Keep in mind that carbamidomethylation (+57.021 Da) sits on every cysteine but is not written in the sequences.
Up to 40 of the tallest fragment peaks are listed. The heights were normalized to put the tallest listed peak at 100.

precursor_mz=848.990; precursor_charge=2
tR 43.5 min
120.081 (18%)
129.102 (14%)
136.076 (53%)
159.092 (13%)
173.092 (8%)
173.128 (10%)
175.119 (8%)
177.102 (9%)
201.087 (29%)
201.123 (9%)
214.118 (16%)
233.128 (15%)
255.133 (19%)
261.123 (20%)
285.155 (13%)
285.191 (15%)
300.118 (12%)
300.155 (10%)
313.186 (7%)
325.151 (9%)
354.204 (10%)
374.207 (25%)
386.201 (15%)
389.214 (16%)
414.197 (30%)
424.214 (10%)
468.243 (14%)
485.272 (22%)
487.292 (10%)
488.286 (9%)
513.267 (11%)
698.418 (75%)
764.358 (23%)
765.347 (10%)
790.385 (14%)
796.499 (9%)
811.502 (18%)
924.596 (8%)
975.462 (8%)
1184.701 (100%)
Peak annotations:
  1184.70 y10
  698.42 y6
  136.08 imm Y
  414.20 b5
  201.09 b2
  374.21 int. PYL
  485.27 a6
  261.12 int. PY
  811.50 y7
  389.21 y3
  214.12 int. VN
  233.13 int. PY-CO
  386.20 a5
  129.10 y1-H2O
  513.27 b6
  487.29 int. PYLL
  300.16 b3
  488.29 y4
  173.09 a2
  313.19 int. VGGV
Possible sequences: {"AEVGGVPYLLPLVNQK": 0.99}
Chemical formula: C79H129N19O22

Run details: This sample is of Homo sapiens origin. Recorded for this sample: material: urine; clinical group: healthy; extract: protein fraction (ultrafiltration retentate, digested); fraction: fraction 3-5; method: LC-MS/MS, Q Exactive. MS/MS fragmentation: HCD.